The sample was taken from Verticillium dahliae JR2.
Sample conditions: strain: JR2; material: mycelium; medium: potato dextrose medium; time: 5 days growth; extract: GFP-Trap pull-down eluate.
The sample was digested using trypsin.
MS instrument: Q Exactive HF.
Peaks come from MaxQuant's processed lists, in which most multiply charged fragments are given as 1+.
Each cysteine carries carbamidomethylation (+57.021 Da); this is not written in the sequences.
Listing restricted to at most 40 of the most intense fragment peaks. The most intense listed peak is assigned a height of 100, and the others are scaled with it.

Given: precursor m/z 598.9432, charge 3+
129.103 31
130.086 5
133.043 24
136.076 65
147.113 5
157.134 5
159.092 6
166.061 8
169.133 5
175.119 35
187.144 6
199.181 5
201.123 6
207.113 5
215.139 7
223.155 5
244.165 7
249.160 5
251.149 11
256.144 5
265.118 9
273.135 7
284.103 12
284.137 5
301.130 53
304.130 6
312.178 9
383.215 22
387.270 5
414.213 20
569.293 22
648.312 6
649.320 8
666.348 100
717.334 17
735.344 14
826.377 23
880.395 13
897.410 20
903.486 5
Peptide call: YHIYASYACPWAHR, confident
Calculated monoisotopic mass: 1793.8096 Da; Precursor mass error: -1.0 ppm; Share of listed intensity explained: 78%; Bonds covered: 11 of 13; Source protein: GST C-terminal domain-containing protein (BJF96_g2439, A0A2J8DIH4); Species: Verticillium dahliae; Precursor neutral mass: 1793.808 Da
Marked peaks:
175.119 y1
312.178 y2
383.215 y3
569.293 y4
666.348 y5
826.377 y6
897.410 y7
301.130 b2
414.213 b3
648.312 b5
735.344 b6
649.320 y5-NH3
717.334 b6-H2O
880.395 b7-H2O
273.135 a2
223.155 internal HI-CO
251.149 internal HI
256.144 internal PW-CO
284.137 internal PW
133.043 imm. C(cam)
136.076 imm. Y
159.092 imm. W